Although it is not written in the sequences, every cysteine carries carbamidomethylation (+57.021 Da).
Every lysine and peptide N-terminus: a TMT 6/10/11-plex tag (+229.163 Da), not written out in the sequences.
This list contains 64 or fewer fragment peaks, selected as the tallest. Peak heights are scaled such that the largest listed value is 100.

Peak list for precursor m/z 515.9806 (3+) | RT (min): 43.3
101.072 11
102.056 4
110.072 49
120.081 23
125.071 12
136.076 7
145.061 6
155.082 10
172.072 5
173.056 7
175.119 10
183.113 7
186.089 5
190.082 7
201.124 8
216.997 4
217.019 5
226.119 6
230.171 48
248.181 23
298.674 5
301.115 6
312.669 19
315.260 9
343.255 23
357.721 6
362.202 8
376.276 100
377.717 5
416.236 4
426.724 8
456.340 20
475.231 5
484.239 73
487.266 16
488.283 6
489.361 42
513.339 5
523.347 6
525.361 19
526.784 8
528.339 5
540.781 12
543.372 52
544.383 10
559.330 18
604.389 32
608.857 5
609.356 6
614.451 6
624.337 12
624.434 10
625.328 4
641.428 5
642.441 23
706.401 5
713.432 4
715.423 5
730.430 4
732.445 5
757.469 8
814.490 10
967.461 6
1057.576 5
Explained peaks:
376.28 → y1
489.36 → y2
604.39 → y3
732.45 → y4
343.26 → b1
456.34 → b2
543.37 → b3
642.44 → b4
757.47 → b5
814.49 → b6
1057.58 → b8
715.42 → y4-NH3
357.72 → y4-H2O++
525.36 → b3-H2O
624.43 → b4-H2O
315.26 → a1
145.06 → int(N(+0.98)G-CO)
173.06 → int(N(+0.98)G)
183.11 → int(LS-H2O)
186.09 → int(GQ)
201.12 → int(LS)
301.12 → int(N(+0.98)GQ)
101.07 → immonium Q
230.17 → whole tag
Ranked matches: {"ILSVN(+0.98)GQDLK": 0.99}
Modifications: deamidation on N5
Calculated monoisotopic mass: 1544.9180 Da
Precursor error: +1.3 ppm
Matched intensity: 52%
Bond coverage: 9 of 9
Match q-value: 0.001
From protein: Synaptojanin-2-binding protein (Synj2bp, Q9WVJ4)
Location: 65-74
Species: Rattus norvegicus
Neutral mass: 1544.920 Da
Order not fixed by the main ion series: none

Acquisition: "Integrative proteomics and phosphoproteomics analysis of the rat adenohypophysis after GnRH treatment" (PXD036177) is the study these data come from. Biological source: Rattus norvegicus. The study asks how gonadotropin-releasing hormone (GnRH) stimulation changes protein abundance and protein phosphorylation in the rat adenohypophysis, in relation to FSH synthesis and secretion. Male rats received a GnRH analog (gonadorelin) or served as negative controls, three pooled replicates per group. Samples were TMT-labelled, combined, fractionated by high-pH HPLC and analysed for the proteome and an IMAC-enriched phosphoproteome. The sample: material: adenohypophysis; multiplexed conditions: negative control and GnRH (gonadorelin) treated. Peptides were generated by digestion with trypsin. For these measurements the instrument was Q Exactive HF and fragmentation was done by HCD.